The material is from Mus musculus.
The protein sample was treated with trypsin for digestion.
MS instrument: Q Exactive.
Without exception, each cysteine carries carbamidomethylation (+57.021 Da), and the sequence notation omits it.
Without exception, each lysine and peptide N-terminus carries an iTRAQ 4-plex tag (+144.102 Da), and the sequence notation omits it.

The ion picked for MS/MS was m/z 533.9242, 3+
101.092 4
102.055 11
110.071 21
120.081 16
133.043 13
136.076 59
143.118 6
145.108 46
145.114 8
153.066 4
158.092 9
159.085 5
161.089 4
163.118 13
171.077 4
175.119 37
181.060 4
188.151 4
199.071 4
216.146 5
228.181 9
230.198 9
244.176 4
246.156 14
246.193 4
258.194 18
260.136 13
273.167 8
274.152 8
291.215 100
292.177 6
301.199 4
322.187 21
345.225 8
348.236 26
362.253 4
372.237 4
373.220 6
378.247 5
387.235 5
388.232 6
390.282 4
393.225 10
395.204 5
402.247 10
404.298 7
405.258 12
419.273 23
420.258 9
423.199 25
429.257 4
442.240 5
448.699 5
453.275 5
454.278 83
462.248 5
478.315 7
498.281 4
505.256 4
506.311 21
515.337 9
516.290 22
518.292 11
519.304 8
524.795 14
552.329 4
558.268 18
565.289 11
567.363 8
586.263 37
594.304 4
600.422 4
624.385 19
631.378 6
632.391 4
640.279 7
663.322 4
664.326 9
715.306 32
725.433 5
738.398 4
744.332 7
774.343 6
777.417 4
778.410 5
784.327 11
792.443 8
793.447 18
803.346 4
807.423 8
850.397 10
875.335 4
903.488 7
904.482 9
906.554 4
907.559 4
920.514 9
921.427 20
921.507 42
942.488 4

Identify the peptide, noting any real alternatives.
- DYYECTGIYK	99%

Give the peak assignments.
  291.215 y1
  454.278 y2
  567.363 y3
  624.385 y4
  725.433 y5
  260.136 b1
  423.199 b2
  586.263 b3
  715.306 b4
  875.335 b5
  395.204 a2
  558.268 a3
  102.055 imm E
  133.043 imm C(cam)
  136.076 imm Y
  145.108 whole tag

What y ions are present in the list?
y1, y2, y3, y4 and y5.

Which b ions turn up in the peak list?
b1, b2, b3, b4 and b5.